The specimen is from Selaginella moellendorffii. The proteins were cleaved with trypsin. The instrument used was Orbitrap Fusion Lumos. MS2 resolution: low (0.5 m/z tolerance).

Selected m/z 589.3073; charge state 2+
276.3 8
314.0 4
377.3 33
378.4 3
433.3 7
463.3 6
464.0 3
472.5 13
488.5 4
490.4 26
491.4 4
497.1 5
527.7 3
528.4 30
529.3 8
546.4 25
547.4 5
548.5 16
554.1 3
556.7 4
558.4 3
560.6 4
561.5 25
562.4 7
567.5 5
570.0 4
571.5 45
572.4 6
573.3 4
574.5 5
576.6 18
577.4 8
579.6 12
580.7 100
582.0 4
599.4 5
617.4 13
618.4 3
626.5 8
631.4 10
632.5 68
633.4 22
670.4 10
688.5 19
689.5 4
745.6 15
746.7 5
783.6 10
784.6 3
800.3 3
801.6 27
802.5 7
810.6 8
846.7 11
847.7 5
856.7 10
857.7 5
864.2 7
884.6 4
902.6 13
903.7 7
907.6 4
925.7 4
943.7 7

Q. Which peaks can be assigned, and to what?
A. [(276.3, "y2+ +TR"), (377.3, "y3+ +T"), (490.4, "y4+ +I"), (561.5, "y5+ +A"), (632.5, "y6+ +A"), (745.6, "y7+ +I"), (846.7, "y8+ +T"), (433.3, "b4+"), (546.4, "b5+ +I"), (617.4, "b6+ +A"), (688.5, "b7+ +A"), (801.6, "b8+ +I"), (902.6, "b9+ +T"), (472.5, "y4-H2O+"), (528.4, "b5-H2O+"), (599.4, "b6-H2O+"), (670.4, "b7-H2O+"), (783.6, "b8-H2O+"), (884.6, "b9-H2O+"), (580.7, "precursor-H2O++"), (378.4, "y3+ isotope"), (491.4, "y4+ isotope"), (529.3, "b5-H2O+ isotope"), (547.4, "b5+ isotope"), (562.4, "y5+ isotope"), (618.4, "b6+ isotope"), (633.4, "y6+ isotope"), (689.5, "b7+ isotope"), (746.7, "y7+ isotope"), (784.6, "b8-H2O+ isotope"), (802.5, "b8+ isotope"), (847.7, "y8+ isotope"), (903.7, "b9+ isotope")]

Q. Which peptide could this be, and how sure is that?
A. DSETIAAITTR - confident, 99%

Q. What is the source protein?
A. ER membrane protein complex subunit 1 (SELMODRAFT_84520, D8R415), residues 635 to 645 (other genes whose proteins hold it: 1).

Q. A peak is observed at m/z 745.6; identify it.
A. m/z 745.6 is y7+: the last 7 residues (IAAITTR), charge 1+.

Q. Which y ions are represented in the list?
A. y2, y3, y4, y5, y6, y7 and y8.